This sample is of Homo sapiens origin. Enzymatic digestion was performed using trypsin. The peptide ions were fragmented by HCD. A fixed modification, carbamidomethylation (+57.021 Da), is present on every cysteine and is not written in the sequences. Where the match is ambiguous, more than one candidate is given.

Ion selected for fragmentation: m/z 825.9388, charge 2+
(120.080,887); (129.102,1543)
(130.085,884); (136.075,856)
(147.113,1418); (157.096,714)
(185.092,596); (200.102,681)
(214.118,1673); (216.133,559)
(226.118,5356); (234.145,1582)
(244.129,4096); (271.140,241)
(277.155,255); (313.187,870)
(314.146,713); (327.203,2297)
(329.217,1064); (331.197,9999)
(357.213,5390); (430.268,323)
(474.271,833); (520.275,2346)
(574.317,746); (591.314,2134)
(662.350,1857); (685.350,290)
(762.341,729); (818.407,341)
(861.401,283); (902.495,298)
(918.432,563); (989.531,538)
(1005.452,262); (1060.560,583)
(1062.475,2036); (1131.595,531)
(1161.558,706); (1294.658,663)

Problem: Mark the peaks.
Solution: 147.113 [y1]; 234.145 [y2]; 331.197 [y3]; 430.268 [y4]; 574.317 [y6]; 902.495 [y9]; 989.531 [y10]; 1060.560 [y11]; 1131.595 [y12]; 1294.658 [y13]; 244.129 [b2]; 357.213 [b3]; 520.275 [b4]; 591.314 [b5]; 662.350 [b6]; 129.102 [y1-H2O]; 130.085 [y1-NH3]; 313.187 [y3-H2O]; 685.350 [y7-NH3]; 226.118 [b2-H2O]; 818.407 [b8-H2O]; 216.133 [a2]; 329.217 [a3]; 157.096 [int(GV)]; 185.092 [int(PS)]; 277.155 [int(IY)]; 136.075 [imm Y]

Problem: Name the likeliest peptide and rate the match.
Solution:
#1 [Carbamyl]-SLIYAASSLQSGVPSK (0.99)

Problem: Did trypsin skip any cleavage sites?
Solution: None were missed.

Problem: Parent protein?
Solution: Immunoglobulin kappa variable 1-16 (IGKV1-16, P04430), residues 68 to 83.

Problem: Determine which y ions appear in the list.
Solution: y1, y2, y3, y4, y6, y9, y10, y11, y12 and y13.